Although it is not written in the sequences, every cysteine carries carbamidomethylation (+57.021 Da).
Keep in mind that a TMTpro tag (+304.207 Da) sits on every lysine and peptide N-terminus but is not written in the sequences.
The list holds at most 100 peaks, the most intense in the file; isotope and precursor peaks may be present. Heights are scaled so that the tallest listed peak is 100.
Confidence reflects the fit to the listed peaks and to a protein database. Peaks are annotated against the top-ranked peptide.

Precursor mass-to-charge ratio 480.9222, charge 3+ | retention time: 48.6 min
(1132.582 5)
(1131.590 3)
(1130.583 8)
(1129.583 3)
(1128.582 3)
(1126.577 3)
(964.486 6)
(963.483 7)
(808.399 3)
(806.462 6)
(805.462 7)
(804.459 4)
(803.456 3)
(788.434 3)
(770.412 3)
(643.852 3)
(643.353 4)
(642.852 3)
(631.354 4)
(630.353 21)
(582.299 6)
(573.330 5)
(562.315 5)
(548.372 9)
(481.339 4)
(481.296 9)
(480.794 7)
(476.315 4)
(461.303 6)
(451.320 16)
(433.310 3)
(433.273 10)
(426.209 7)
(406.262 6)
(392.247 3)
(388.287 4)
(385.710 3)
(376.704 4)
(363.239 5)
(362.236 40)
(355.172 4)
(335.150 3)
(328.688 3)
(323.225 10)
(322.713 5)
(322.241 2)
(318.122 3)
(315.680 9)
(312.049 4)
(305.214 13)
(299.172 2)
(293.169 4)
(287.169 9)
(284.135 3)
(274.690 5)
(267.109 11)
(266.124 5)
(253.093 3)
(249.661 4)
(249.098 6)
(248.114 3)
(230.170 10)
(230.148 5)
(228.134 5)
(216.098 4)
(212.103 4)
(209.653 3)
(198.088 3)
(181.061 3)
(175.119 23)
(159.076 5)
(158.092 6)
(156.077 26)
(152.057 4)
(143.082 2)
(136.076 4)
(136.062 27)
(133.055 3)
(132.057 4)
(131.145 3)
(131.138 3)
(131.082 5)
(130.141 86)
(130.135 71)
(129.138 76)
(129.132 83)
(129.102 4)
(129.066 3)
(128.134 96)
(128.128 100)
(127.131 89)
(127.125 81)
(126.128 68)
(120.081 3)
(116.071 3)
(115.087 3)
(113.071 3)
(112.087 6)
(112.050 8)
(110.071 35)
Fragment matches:
156.08 → y1 +H
284.14 → y2 +Q
355.17 → y3 +A
426.21 → y4 +A
582.30 → y6 +GV
362.24 → b1 +G
573.33 → b3 +PN
630.35 → b4 +G
266.12 → y2-18
267.11 → y2-17
770.41 → b6-18
198.09 → GAS-18 internal
216.10 → GAS internal
228.13 → AGV internal
299.17 → AGVA internal
110.07 → imm. H
305.21 → whole tag
126.13 → reporter ion
127.13 → reporter ion
127.13 → reporter ion
128.13 → reporter ion
128.13 → reporter ion
129.13 → reporter ion
129.14 → reporter ion
130.14 → reporter ion
130.14 → reporter ion
131.14 → reporter ion
131.15 → reporter ion
363.24 → b1 M+1
631.35 → b4 M+1
Top hit: GPNGASAGVAAQH
Confidence: 0.99
Theoretical neutral mass: 1439.7442 Da
Precursor error: +0.4 ppm
Explained intensity: 72%
Bonds covered: 8 of 12
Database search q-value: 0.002
Taxon: Homo sapiens
Precursor neutral mass: 1439.745 Da
Specificity: one end was not made by the enzyme
Order not fixed by the main ion series: P2-N3, A5-A7, G8-V9

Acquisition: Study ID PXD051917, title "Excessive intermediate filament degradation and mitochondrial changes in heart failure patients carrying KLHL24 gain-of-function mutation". Taxon: Homo sapiens. Proteolysis was carried out with trypsin. MS2 spectra: HCD, acquired on Orbitrap Exploris 480.